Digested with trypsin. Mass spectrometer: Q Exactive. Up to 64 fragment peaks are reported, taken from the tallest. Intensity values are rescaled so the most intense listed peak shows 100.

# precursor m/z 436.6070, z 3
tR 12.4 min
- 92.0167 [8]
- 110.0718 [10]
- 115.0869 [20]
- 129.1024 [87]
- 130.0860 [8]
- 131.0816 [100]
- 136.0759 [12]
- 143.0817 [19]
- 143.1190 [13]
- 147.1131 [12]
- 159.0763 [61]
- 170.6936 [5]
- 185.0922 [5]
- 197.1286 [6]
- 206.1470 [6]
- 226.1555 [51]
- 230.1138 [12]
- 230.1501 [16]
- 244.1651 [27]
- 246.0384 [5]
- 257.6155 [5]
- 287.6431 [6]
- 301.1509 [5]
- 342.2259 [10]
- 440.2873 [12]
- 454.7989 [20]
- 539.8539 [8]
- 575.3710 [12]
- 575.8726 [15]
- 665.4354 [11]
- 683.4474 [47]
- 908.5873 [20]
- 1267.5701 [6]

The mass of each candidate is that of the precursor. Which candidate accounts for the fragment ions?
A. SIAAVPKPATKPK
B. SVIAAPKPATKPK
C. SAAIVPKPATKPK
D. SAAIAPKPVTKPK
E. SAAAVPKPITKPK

Option E. Series b and y, matched ions: 2 for A, 2 for B, 6 for C, 6 for D and 11 for E.

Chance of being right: 99%
Identified fragments: 115.0869 -> AA-CO internal; 129.1024 -> y1-H2O; 130.0860 -> y1-NH3; 131.0816 -> a2; 143.0817 -> AA internal; 147.1131 -> y1; 159.0763 -> b2; 197.1286 -> VP internal; 226.1555 -> y2-H2O; 230.1138 -> b3; 230.1501 -> TK internal; 244.1651 -> y2; 301.1509 -> b4; 342.2259 -> y6²⁺; 440.2873 -> KPIT internal; 454.7989 -> y8²⁺; 539.8539 -> y10²⁺; 575.3710 -> y11²⁺; 575.8726 -> y11²⁺ iso1; 665.4354 -> y6-H2O; 683.4474 -> y6; 908.5873 -> y8